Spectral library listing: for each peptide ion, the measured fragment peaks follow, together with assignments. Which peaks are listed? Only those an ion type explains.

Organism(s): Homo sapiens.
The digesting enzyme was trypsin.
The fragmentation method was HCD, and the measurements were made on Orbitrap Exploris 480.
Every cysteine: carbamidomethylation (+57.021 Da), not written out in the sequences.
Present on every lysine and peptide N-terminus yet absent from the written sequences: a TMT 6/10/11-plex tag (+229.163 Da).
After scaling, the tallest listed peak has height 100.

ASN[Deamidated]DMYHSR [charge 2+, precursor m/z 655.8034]
110.0711   100 imm(H)
136.0751   25 imm(Y)
158.0925   10 y1-NH3
175.1185   57 y1
225.0981   8 internal HS
230.1701   52 tag ion
273.2123   14 a1
301.1310   11 internal YH
301.2065   13 b1
382.1808   15 y3-NH3
503.2674   22 b3
568.7394   9 b8++
618.2922   61 b4
647.2931   16 parent-NH3++
693.3128   58 y5
749.3286   50 b5
791.3021   9 y6-NH3
808.3369   24 y6
884.4033   13 a6
912.4009   46 b6
1010.3853   11 y8
Est. probability: 0.98